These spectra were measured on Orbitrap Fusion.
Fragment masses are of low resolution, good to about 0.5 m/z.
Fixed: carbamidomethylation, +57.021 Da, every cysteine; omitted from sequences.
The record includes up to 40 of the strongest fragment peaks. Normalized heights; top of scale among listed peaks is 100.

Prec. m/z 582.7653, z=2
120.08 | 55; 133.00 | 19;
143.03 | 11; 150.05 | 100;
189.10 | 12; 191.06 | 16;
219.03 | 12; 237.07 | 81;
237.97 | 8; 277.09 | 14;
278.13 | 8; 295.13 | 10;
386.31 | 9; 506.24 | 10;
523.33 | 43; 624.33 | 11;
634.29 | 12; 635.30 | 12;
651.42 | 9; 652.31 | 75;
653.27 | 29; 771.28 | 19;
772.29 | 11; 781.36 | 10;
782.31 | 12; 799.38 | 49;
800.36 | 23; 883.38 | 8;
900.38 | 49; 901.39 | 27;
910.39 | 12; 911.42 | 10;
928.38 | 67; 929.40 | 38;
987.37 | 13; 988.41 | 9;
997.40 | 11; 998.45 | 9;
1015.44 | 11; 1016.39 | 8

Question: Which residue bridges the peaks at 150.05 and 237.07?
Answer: The difference is 87.02, which corresponds to serine (S), residue mass 87.03.

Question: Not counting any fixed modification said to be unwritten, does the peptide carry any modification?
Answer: Yes, record a heavy SILAC label on R2.

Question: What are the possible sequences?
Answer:
* QR[Label:13C(6)15N(4)]IDEFESM (0.99)

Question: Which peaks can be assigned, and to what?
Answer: 150.05: y1, 237.07: y2, 652.31: b5, 928.38: b7, 120.08: Imm-F, 799.38: b6, 523.33: b4, 929.40: b7 M+1, 653.27: b5 M+1, 800.36: b6 M+1, 133.00: y1-NH3, 277.09: b2-H2O, 782.31: b6-NH3, 219.03: y2-H2O, 635.30: b5-NH3, 910.39: b7-H2O, 634.29: b5-H2O, 1015.44: b8, 997.40: b8-H2O, 781.36: b6-H2O, 295.13: b2, 506.24: b4-NH3, 1016.39: b8 M+1

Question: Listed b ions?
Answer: b2, b4, b5, b6, b7 and b8.

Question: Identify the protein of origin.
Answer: Ermin (ERMN, Q8TAM6), residues 273 to 281 (not unique: other genes encoding it, 1).